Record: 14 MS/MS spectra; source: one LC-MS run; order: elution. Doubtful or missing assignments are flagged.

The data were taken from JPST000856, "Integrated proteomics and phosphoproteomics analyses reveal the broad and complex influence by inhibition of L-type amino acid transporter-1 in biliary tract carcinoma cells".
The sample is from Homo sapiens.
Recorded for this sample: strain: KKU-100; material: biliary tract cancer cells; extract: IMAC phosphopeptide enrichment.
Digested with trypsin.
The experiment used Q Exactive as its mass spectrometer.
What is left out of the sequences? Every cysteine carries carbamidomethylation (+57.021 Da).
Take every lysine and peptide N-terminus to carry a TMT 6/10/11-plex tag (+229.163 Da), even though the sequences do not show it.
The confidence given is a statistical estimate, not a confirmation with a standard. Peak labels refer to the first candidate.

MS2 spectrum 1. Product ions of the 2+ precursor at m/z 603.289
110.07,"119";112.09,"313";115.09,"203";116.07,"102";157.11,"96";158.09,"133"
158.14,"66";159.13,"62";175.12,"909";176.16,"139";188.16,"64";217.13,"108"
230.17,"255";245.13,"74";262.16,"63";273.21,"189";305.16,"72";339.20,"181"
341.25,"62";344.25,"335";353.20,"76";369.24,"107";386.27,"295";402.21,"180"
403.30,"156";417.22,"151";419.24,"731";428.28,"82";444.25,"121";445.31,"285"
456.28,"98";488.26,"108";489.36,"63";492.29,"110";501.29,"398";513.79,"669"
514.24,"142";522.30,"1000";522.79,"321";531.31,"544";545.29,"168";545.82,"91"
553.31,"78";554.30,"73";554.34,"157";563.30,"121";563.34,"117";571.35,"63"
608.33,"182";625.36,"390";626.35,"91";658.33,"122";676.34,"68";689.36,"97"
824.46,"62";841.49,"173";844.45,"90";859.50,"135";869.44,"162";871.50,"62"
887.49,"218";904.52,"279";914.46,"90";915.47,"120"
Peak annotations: y1 +R (175.12); y3 +PF (419.24); b1 +R (386.27); y1-H2O (157.11); y1-NH3 (158.09); y2-NH3 (305.16); y3-NH3 (402.21); y4-H3PO4 (488.26); b2-NH3 (456.28); b4-H3PO4 (689.36); a2 (445.31); precursor-H3PO4^2+ (554.30); immonium R-NH3 (112.09); intact tag (230.17)
Interpretation: RSM(ox)S(ph)PFR
Estimated confidence: 95%
Alternative assignments: none

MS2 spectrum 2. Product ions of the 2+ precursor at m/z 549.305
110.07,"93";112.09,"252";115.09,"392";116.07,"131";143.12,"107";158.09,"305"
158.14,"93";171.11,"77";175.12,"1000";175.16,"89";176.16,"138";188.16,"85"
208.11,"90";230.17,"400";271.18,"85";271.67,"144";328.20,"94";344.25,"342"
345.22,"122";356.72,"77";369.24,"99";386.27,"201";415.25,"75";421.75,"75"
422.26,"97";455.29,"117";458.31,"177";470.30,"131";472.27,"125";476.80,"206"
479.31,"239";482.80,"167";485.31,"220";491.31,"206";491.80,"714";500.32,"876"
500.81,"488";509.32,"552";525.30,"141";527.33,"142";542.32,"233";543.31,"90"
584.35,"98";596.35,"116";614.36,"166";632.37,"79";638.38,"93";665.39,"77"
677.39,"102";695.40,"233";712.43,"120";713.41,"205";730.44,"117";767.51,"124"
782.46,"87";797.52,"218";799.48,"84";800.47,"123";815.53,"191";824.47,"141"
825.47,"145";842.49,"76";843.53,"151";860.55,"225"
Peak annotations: y1 +R (175.12); y3 +GL (345.22); y4 +I (458.31); b1 +R (386.27); y1-NH3 (158.09); y2-NH3 (271.18); y3-NH3 (328.20); y5-H3PO4 (527.33); y6-H3PO4 (614.36); b2-H2O (455.29); b3-H3PO4 (542.32); b5-H3PO4 (712.43); b5-H3PO4^2+ (356.72); precursor-H3PO4^2+ (500.32); immonium R-NH3 (112.09); intact tag (230.17)
Interpretation: RSS(ph)IGLR
Estimated confidence: 90%
Alternative assignments: RS(ph)SIGLR [10%]

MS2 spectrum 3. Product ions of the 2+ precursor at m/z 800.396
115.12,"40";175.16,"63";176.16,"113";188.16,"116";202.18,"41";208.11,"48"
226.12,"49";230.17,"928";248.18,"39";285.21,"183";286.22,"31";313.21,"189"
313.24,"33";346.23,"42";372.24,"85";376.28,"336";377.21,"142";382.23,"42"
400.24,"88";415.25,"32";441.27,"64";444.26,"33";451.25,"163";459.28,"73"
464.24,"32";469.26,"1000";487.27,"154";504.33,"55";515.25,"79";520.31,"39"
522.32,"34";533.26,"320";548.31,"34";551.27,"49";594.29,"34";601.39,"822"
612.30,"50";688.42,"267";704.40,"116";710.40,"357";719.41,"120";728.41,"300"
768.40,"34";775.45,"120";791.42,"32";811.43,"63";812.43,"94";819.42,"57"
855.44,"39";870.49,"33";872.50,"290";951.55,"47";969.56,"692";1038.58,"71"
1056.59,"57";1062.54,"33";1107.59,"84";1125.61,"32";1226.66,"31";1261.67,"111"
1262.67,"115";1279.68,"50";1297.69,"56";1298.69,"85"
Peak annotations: y1 +K (376.28); y2 +Q (504.33); y3 +P (601.39); y4 +S (688.42); y5 +S (775.45); y6 +P (872.50); y7 +P (969.56); y9^2+ +SS(ph) (612.30); b1 +M(ox) (377.21); b2 +S (464.24); y7-H2O (951.55); y8-H3PO4 (1038.58); y9-H3PO4 (1125.61); b2-CH4SO (400.24); b3-H3PO4 (533.26); internal PPSSPQ (594.29); intact tag (230.17)
Interpretation: M(ox)SS(ph)PPSSPQK
Estimated confidence: 95%
Alternative assignments: none

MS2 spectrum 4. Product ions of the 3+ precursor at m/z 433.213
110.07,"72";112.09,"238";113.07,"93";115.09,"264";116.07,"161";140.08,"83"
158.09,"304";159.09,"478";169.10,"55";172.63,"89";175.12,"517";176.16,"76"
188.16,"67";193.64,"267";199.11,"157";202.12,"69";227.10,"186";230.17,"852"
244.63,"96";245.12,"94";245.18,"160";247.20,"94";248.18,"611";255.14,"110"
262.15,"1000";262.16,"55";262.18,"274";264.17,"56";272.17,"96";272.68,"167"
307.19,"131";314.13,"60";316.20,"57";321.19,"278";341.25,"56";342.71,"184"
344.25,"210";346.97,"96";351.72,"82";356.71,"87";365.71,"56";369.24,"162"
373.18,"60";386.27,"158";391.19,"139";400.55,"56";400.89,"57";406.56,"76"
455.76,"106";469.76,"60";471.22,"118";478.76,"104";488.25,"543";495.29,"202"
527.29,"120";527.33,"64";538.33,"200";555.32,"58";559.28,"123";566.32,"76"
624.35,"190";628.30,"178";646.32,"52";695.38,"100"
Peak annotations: y1 +R (175.12); y2 +S (262.15); y3 +E (391.19); y4 +P (488.25); y4^2+ (244.63); y5 +A (559.28); b1 +R (386.27); b1^2+ (193.64); y1-NH3 (158.09); y2-NH3 (245.12); y3-H2O (373.18); y4-NH3 (471.22); y6-H3PO4 (628.30); b2-NH3 (555.32); b3-H3PO4^2+ (321.19); b4-H3PO4^2+ (356.71); b6-H3PO4^2+ (469.76); precursor-H3PO4^3+ (400.55); internal AP (169.10); internal PE-CO (199.11); internal PE (227.10); internal PES (314.13); immonium R-NH3 (112.09); immonium W (159.09); intact tag (230.17); precursor-H3PO4^3+ M+1 (400.89)
Interpretation: RWS(ph)APESR
Estimated confidence: 99%
Alternative assignments: none

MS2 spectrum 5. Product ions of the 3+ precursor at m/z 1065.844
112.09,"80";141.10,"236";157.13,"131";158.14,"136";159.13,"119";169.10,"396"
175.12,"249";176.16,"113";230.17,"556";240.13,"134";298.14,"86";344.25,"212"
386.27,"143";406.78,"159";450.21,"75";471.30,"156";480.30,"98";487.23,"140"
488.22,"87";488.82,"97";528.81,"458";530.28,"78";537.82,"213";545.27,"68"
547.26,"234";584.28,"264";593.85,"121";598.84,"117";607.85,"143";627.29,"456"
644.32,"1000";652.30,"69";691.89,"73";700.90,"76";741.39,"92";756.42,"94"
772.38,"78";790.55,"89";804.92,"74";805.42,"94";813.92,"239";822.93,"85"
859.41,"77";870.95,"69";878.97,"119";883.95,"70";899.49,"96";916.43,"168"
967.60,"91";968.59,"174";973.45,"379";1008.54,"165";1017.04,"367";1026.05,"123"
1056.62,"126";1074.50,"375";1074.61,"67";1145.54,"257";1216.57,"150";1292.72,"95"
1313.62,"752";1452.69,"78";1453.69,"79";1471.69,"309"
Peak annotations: y1 +R (175.12); y4 +SMG (450.21); y5 +P (547.26); y6 +P (644.32); y7 +Q (772.38); y8 +S (859.41); y9 +G (916.43); y10 +G (973.45); y10^2+ (487.23); y11 +T (1074.50); y12 +A (1145.54); y13 +A (1216.57); y14 +P (1313.62); y16 +GT (1471.69); b1 +R (386.27); y6-NH3 (627.29); y16-H2O (1453.69); b3-H3PO4^2+ (406.78); b4-H3PO4^2+ (471.30); b5-H3PO4 (1056.62); b5-H3PO4^2+ (528.81); b7-H3PO4^2+ (607.85); b9-H3PO4^2+ (691.89); b10-H3PO4^2+ (756.42); b11-H3PO4^2+ (813.92); internal PA-CO (141.10); internal PA (169.10); internal PAA (240.13); internal PAE (298.14); immonium R-NH3 (112.09); intact tag (230.17)
Interpretation: RKS(ph)EDGTPAEDGTPAATGGSQPPSMGR
Estimated confidence: 85%
Alternative assignments: RKSEDGT(ph)PAEDGTPAATGGSQPPSMGR [15%]

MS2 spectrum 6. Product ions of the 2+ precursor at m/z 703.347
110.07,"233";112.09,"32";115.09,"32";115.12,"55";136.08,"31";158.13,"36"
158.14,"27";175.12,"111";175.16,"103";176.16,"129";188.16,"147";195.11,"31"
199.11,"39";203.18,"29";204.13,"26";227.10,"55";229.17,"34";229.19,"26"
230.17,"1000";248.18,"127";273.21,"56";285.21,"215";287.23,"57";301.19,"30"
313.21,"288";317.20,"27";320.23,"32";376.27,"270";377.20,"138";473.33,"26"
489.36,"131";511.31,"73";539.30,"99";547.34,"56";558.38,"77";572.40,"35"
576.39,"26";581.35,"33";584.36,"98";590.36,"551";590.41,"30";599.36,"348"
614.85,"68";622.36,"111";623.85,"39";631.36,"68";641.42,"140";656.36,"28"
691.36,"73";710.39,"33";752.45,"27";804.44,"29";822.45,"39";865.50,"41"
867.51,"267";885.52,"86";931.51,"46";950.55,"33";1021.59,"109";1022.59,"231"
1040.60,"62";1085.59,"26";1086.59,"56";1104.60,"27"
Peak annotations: y1 +K (376.27); y2 +I (489.36); y3 +S(ph) (656.36); b1 +M(ox) (377.20); y3-H3PO4 (558.38); y6-H3PO4 (931.51); b3-CH4SO (539.30); intact tag (230.17)
Interpretation: M(ox)PEM(ox)S(ph)IK
Estimated confidence: 90%
Alternative assignments: none

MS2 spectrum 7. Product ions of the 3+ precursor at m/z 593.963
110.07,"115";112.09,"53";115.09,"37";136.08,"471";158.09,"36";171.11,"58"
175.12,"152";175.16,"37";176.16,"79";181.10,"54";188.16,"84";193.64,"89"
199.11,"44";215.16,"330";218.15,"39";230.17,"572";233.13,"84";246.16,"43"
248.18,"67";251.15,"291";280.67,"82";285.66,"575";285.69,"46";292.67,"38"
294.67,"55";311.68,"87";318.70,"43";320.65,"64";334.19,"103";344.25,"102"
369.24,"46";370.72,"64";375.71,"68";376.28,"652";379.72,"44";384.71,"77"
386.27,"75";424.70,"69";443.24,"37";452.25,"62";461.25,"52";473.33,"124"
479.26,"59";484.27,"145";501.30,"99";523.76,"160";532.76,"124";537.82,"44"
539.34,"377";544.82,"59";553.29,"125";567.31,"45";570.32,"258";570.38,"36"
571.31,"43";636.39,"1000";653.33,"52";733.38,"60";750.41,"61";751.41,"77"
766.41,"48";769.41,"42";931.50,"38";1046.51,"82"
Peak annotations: y1 +K (376.28); y2 +Y (539.34); y3 +P (636.39); y3^2+ (318.70); b1 +R (386.27); b1^2+ (193.64); b2 +D (501.30); b2^2+ (251.15); b2-NH3 (484.27); b3-H3PO4 (570.32); b3-H3PO4^2+ (285.66); b4-H3PO4^2+ (334.19); b5-H3PO4^2+ (384.71); b5-H2O^2+ (424.70); b7-H3PO4 (1046.51); b7-H3PO4^2+ (523.76); internal PT-CO (171.11); internal PT-H2O (181.10); internal PT (199.11); immonium R-NH3 (112.09); immonium Y (136.08); intact tag (230.17)
Interpretation: RDS(ph)PTYDPYK
Estimated confidence: 99%
Alternative assignments: none

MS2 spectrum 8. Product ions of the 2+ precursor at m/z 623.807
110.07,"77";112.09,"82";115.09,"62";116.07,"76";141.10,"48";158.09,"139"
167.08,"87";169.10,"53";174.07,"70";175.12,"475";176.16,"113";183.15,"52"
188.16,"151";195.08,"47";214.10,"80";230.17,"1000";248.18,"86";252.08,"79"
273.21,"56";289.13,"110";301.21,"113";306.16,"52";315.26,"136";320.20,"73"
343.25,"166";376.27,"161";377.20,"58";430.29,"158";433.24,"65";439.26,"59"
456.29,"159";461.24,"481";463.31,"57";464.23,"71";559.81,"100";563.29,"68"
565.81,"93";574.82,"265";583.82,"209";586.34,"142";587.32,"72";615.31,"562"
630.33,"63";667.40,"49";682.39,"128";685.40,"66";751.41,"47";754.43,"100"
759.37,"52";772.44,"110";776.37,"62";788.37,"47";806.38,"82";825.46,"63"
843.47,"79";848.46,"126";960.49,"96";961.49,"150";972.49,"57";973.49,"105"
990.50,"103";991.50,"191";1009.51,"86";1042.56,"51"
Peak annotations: y1 +R (175.12); y2 +M (306.16); y3 +A (377.20); y4 +S (464.23); y5 +V (563.29); b1 +L (343.25); b2 +S (430.29); y1-NH3 (158.09); y2-NH3 (289.13); y8-H3PO4 (806.38); b4-H3PO4 (586.34); b5-H3PO4 (685.40); b6-H3PO4 (772.44); b7-H3PO4 (843.47); a1 (315.26); precursor-H3PO4^2+ (574.82); immonium R-NH3 (112.09); intact tag (230.17)
Interpretation: LSSS(ph)VSAMR
Estimated confidence: 70%
Alternative assignments: LSS(ph)SVSAMR [30%]

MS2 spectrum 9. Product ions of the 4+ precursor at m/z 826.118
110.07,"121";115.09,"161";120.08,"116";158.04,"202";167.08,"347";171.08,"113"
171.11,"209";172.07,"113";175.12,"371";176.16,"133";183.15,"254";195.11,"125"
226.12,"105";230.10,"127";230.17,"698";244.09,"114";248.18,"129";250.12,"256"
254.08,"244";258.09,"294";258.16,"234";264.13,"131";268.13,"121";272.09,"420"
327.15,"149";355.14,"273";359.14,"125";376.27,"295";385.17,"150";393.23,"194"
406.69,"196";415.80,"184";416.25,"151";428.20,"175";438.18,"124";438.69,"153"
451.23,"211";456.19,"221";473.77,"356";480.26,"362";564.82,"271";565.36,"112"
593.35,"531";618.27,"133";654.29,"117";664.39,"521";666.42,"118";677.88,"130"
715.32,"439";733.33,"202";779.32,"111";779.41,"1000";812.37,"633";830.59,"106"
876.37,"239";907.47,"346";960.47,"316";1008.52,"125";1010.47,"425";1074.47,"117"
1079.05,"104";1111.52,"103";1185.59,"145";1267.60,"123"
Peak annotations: y1 +R (175.12); y6 (779.32); y7 +P (876.37); y7^2+ (438.69); y9 +PT (1074.47); b1 +Y (393.23); b2 +S (480.26); b3 +L (593.35); b4 +A (664.39); b5 +D (779.41); b6 +Q (907.47); b7 +T (1008.52); b10 +SGD (1267.60); y2-CH4SO (258.16); y5-CH4SO (618.27); y6-CH4SO (715.32); y7-CH4SO (812.37); y7-CH4SO^2+ (406.69); y9-CH4SO (1010.47); a3 (565.36); internal PPC (355.14); internal TPPC (456.19); intact tag (230.17)
Interpretation: YSLADQTSGDQSPLPPCT(ph)PTPPCAEM(ox)R
Estimated confidence: 45%
Alternative assignments: YSLADQTSGDQS(ph)PLPPCTPTPPCAEM(ox)R [40%]; another sequence or form [15%]

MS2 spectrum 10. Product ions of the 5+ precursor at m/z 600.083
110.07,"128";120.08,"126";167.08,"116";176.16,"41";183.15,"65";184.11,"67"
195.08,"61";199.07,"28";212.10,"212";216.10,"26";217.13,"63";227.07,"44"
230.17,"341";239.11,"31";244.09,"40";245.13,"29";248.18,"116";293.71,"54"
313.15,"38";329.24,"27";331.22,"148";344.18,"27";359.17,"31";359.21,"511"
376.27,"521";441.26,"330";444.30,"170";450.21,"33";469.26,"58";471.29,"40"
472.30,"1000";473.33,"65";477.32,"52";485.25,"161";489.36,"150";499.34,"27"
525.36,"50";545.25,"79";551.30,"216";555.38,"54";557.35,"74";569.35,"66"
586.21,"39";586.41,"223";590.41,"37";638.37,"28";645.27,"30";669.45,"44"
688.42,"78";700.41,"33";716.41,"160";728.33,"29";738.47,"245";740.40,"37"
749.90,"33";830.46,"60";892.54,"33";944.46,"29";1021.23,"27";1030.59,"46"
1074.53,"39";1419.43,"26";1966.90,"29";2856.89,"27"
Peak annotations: y1 +K (376.27); y2 +L (489.36); y3 +P (586.41); y3^2+ (293.71); b1 +E (359.21); b2 +I (472.30); b3 +P (569.35); b4 +F (716.41); b5 +N (830.46); b7 +ED (1074.53); y4-H3PO4 (669.45); a1 (331.22); a2 (444.30); a4 (688.42); internal PN-CO (184.11); internal PN (212.10); internal NT (216.10); internal PF-CO (217.13); internal TH (239.11); internal NE (244.09); internal PF (245.13); internal PNT (313.15); internal PFN (359.17); internal PNTH (450.21); immonium H (110.07); immonium F (120.08); intact tag (230.17)
Interpretation: EIPFNEDPNPNTHSS(ph)GPST(ph)PLK
Estimated confidence: 25%
Alternative assignments: EIPFNEDPNPNTHS(ph)SGPST(ph)PLK [25%]; EIPFNEDPNPNTHSSGPS(ph)T(ph)PLK [20%]; EIPFNEDPNPNT(ph)HSSGPST(ph)PLK [15%]; another sequence or form [15%]

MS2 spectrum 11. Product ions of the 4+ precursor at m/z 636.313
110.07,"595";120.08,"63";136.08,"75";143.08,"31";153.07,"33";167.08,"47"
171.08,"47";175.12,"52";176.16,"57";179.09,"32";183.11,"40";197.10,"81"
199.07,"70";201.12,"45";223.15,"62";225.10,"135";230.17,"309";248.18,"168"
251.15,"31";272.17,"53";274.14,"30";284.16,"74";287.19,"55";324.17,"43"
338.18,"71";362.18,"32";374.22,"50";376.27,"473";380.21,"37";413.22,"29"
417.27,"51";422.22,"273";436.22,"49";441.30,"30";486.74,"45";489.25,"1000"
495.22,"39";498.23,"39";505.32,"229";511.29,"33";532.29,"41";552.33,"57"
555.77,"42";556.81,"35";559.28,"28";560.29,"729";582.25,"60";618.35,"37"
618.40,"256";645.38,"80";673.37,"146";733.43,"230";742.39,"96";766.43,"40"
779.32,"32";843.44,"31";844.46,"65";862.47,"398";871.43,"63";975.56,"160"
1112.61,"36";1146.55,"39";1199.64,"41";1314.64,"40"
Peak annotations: y1 +K (376.27); y2 +E (505.32); y3 +L (618.40); y4 +D (733.43); y5 +E (862.47); y6 +I (975.56); y7 +H (1112.61); y7^2+ (556.81); y8 +S (1199.64); b1 +G (287.19); b2 +S (374.22); b3 +D (489.25); b4 +A (560.29); b5 +L (673.37); y5-H2O (844.46); b6-H3PO4 (742.39); b7-H3PO4 (871.43); b10-H3PO4 (1146.55); a4 (532.29); a5 (645.38); internal SH-CO (197.10); internal HI-CO (223.15); internal SH (225.10); internal HI (251.15); internal SSV (274.14); internal VSH (324.17); internal SHI (338.18); internal HIED (495.22); immonium H (110.07); intact tag (230.17)
Interpretation: GSDALS(ph)ETSSVSHIEDLEK
Estimated confidence: 95%
Alternative assignments: none

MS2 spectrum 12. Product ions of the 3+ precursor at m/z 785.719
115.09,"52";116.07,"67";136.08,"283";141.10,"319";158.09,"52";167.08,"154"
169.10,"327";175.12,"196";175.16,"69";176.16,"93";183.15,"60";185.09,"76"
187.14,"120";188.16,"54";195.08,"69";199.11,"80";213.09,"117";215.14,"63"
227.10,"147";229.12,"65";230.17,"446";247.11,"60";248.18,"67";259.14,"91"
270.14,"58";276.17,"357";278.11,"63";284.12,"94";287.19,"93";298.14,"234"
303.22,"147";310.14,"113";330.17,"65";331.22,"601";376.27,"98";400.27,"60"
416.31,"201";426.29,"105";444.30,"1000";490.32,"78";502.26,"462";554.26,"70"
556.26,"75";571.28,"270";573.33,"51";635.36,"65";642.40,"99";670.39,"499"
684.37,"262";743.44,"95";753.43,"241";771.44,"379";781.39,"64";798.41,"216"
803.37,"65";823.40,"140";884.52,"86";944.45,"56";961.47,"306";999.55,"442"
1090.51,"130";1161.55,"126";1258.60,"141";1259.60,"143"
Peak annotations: y1 +R (175.12); y2 +T (276.17); y4 +PE (502.26); b1 +T (331.22); b2 +L (444.30); b4 +PE (670.39); b5 +T (771.44); b6 +L (884.52); b7 +D (999.55); y1-NH3 (158.09); y2-NH3 (259.14); y5-H3PO4 (571.28); y6-H3PO4 (684.37); y7-H3PO4 (798.41); y8-H3PO4 (961.47); y9-H3PO4 (1090.51); y10-H3PO4 (1161.55); y11-H3PO4 (1258.60); b2-H2O (426.29); b5-H2O (753.43); a1 (303.22); a2 (416.31); a4 (642.40); a5 (743.44); internal PA-CO (141.10); internal PA (169.10); internal DP-CO (185.09); internal TL-CO (187.14); internal PE-CO (199.11); internal DP (213.09); internal TL (215.14); internal PE (227.10); internal LD (229.12); internal YN (278.11); internal DPA (284.12); internal PAE (298.14); internal TLD (330.17); internal PETLD (556.26); immonium Y (136.08); intact tag (230.17); y11-H3PO4 M+1 (1259.60)
Interpretation: TLPETLDPAEYNIS(ph)PETR
Estimated confidence: 99%
Alternative assignments: none

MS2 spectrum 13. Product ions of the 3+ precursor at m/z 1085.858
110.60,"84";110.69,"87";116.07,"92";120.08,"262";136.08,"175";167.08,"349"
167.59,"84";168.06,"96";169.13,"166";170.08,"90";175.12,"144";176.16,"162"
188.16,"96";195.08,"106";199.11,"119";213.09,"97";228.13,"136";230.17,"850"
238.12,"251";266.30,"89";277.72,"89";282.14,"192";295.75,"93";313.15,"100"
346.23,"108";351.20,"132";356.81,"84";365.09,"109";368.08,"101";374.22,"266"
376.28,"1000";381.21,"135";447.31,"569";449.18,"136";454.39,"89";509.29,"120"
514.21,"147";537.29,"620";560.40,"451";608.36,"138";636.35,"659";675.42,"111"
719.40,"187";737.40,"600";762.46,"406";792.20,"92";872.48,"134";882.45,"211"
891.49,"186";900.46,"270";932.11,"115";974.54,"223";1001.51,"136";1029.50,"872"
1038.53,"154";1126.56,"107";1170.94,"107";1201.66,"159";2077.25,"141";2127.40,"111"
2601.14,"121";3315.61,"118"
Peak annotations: y1 +K (376.28); y2 +A (447.31); y3 +L (560.40); y4 +D (675.42); y5 +S (762.46); y6 +E (891.49); y7 +M(ox) (1038.53); b2 +GS (374.22); b3 +Y (537.29); b4 +V (636.35); b5 +T (737.40); b6 +Y (900.46); b7 +E (1029.50); b8 +P (1126.56); y7-CH4SO (974.54); y9-CH4SO (1201.66); b5-H2O (719.40); b6-H2O (882.45); a2 (346.23); a3 (509.29); a4 (608.36); a7 (1001.51); internal PT (199.11); internal VQ (228.13); internal PS(ph)AI (449.18); internal PTEGE (514.21); immonium Y (136.08); intact tag (230.17)
Interpretation: GSYVTYEPTEGEPS(ph)AIVQM(ox)ESDLAK
Estimated confidence: 50%
Alternative assignments: GSYVTYEPT(ph)EGEPSAIVQM(ox)ESDLAK [40%]

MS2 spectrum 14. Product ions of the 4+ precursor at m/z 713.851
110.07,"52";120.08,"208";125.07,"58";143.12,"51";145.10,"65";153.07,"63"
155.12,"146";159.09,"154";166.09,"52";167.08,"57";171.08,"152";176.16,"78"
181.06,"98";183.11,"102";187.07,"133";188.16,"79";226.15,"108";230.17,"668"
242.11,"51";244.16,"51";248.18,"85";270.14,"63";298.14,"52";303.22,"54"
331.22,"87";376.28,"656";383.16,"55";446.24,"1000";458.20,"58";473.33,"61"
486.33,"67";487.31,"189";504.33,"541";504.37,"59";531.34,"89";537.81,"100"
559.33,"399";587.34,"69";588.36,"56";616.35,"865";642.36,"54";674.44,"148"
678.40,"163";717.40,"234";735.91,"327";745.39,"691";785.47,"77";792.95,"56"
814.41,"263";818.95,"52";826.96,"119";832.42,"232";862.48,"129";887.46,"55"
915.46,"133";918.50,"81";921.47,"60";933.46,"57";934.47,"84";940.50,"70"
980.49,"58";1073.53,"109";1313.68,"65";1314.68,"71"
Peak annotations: y1 +K (376.28); y2 +Q (504.33); y4 +GI (674.44); y6 +DE (918.50); y7^2+ +R (537.81); y8^2+ +V (587.34); b1 +T (331.22); b2 +D (446.24); b3 +L (559.33); b4 +G (616.35); b5 +E (745.39); b6 +S (832.42); b7 +T (933.46); y2-H2O (486.33); y2-NH3 (487.31); y2-NH3^2+ (244.16); y5-H2O (785.47); y10-H3PO4^2+ (678.40); y11-H3PO4^2+ (735.91); b6-H2O (814.41); b7-H2O (915.46); b9-H3PO4 (1073.53); a1 (303.22); a3 (531.34); a4 (588.36); a5 (717.40); internal GE (187.07); internal RDEG (458.20); intact tag (230.17)
Interpretation: TDLGESTAS(ph)LDS(ph)IVRDEGIQK
Estimated confidence: 95%
Alternative assignments: none